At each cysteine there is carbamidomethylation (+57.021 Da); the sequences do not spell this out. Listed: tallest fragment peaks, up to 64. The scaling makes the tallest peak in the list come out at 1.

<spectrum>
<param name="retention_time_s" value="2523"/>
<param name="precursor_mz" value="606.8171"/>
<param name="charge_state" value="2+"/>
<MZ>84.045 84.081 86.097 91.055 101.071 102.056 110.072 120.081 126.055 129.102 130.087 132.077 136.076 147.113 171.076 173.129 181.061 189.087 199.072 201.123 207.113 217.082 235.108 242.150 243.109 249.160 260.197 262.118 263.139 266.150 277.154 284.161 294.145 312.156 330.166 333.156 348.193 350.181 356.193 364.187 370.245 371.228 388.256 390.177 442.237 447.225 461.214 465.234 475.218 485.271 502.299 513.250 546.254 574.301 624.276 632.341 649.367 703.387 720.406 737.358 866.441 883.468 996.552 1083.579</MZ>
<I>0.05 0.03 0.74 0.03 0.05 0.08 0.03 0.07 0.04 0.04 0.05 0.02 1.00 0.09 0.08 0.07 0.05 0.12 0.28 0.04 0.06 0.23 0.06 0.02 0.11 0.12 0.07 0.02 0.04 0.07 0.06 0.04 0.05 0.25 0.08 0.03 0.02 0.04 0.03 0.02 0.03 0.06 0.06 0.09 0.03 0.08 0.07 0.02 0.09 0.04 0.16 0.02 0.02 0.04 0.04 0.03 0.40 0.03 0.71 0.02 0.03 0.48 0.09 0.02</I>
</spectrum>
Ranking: {"ESLYAFNQLK": "confident"}
Modified residues: none; Molecular formula: C56H85N13O17; Monoisotopic mass: 1211.6186 Da; Intensity explained: 90%; Bond coverage: 9 of 9; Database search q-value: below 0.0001; Precursor neutral mass: 1211.620 Da; Stretches of unproven order: none
Fragment assignments: 147.11 = y1, 260.20 = y2, 388.26 = y3, 502.30 = y4, 649.37 = y5, 720.41 = y6, 883.47 = y7, 442.24 = y7^2+, 996.55 = y8, 1083.58 = y9, 217.08 = b2, 330.17 = b3, 129.10 = y1-H2O, 130.09 = y1-NH3, 370.25 = y3-H2O, 371.23 = y3-NH3, 485.27 = y4-NH3, 632.34 = y5-NH3, 866.44 = y7-NH3, 199.07 = b2-H2O, 312.16 = b3-H2O, 475.22 = b4-H2O, 546.25 = b5-H2O, 102.06 = a1, 189.09 = a2, 173.13 = internal SL-CO, 201.12 = internal SL, 207.11 = internal YA-CO, 235.11 = internal YA, 242.15 = internal QL, 243.11 = internal NQ, 249.16 = internal LY-CO, 262.12 = internal FN, 277.15 = internal LY, 333.16 = internal AFN, 348.19 = internal LYA, 356.19 = internal NQL, 364.19 = internal SLY, 390.18 = internal FNQ, 461.21 = internal AFNQ, 84.05 = E-H2O immonium, 84.08 = K-NH3 immonium, 86.10 = L/I immonium, 101.07 = Q immonium, 120.08 = F immonium, 136.08 = Y immonium

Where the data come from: In terms of species, the sample is from Photorhabdus laumondii. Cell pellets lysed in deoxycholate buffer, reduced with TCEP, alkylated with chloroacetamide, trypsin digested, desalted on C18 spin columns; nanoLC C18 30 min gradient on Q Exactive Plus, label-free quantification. Protein digestion was performed with trypsin.